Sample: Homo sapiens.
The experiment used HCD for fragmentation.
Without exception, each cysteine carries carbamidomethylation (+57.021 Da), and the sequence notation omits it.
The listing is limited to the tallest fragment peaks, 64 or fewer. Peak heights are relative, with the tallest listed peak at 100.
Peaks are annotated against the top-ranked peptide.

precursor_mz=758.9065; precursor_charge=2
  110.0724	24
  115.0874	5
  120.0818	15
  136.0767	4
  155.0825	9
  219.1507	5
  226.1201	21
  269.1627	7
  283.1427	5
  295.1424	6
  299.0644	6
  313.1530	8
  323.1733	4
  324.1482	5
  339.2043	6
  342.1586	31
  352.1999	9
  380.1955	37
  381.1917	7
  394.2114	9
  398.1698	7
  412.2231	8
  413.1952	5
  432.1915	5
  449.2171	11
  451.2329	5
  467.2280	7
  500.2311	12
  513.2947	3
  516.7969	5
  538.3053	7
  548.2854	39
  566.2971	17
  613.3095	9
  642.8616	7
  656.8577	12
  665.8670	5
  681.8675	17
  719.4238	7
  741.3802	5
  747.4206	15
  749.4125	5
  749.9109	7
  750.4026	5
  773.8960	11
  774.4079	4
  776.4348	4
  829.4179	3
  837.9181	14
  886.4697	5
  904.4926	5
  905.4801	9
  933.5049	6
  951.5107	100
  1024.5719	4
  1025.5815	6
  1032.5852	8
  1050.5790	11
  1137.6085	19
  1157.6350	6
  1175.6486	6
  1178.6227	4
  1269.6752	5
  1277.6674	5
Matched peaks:
- y2, 342.1586
- y3, 413.1952
- y4, 500.2311
- y5, 613.3095
- y8, 951.5107
- y9, 1050.5790
- y10, 1137.6085
- y12^2, 681.8675
- b2, 155.0825
- b4, 380.1955
- b5, 467.2280
- b6, 566.2971
- b8, 776.4348
- b9, 904.4926
- b12, 1175.6486
- b13^2, 656.8577
- y2-H2O, 324.1482
- y8-H2O, 933.5049
- b5-H2O, 449.2171
- b6-H2O, 548.2854
- b12-H2O, 1157.6350
- a4, 352.1999
- a6, 538.3053
- internal PQ, 226.1201
- internal GPQ, 283.1427
- internal PQS-H2O, 295.1424
- internal PQS, 313.1530
- internal PLQ, 339.2043
- internal PQSV, 412.2231
- immonium H, 110.0724
Leading candidate: PGPQSVPLQLSAHW, very strong, 99%
Molecular formula: C70H105N19O19
Mass error: +9.9 ppm
Intensity explained: 68%
Source protein: F-BAR domain only protein 1 (FCHO1, O14526)
Position in protein: 746-759
Residues the ladder does not order: P1-G2, P3-Q4, P7-L8